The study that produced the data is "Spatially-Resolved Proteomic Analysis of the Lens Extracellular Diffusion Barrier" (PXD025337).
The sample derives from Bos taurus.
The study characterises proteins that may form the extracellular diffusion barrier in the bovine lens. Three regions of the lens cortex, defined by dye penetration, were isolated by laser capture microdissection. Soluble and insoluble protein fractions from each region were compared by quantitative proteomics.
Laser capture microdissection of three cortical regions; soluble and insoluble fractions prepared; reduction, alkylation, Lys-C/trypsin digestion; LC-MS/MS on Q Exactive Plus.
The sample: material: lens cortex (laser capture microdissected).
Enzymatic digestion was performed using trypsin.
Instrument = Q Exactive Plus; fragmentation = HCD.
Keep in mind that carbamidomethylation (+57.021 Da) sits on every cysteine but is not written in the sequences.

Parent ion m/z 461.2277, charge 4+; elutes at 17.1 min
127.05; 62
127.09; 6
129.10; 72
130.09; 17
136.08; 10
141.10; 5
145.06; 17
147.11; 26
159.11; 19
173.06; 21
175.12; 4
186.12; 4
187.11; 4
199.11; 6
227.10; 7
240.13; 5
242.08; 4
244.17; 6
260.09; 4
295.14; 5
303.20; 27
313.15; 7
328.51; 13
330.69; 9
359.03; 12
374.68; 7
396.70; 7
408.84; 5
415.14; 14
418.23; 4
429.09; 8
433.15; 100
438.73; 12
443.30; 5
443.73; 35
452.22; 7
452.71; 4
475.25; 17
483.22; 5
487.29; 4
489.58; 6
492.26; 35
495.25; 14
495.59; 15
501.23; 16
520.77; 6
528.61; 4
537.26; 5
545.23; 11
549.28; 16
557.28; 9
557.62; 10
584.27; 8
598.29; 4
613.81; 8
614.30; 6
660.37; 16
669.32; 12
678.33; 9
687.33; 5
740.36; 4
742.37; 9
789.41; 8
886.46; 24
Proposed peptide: GDSVKEEGGPPEGKGDGVK (confidence 99%)
Modified residues: none; Chemical formula: C76H124N22O31; Precursor mass error: +0.8 ppm; Intensity explained: 58%; Bond coverage: 14 of 18; Protein: Filensin (BFSP1, Q06002); Observed mass: 1840.882 Da
Annotation:
m/z 129.10: y1-H2O
m/z 130.09: y1-NH3
m/z 145.06: a2
m/z 147.11: y1
m/z 159.11: internal SV-CO
m/z 173.06: b2
m/z 186.12: internal GK
m/z 187.11: internal SV
m/z 199.11: internal PE-CO
m/z 227.10: internal PE
m/z 242.08: b3-H2O
m/z 260.09: b3
m/z 303.20: y3
m/z 328.51: y10^3+
m/z 330.69: y7^2+
m/z 418.23: y4
m/z 443.73: y9^2+
m/z 475.25: y5
m/z 492.26: y10^2+
m/z 495.25: y15^3+
m/z 495.59: y15^3+ iso1
m/z 520.77: y11^2+
m/z 549.28: y12^2+
m/z 557.28: y17^3+
m/z 557.62: y17^3+ iso1
m/z 584.27: internal PEGKGD
m/z 598.29: b6-H2O
m/z 660.37: y7
m/z 669.32: y14-H2O^2+
m/z 678.33: y14^2+
m/z 742.37: y15^2+
m/z 789.41: y8
m/z 886.46: y9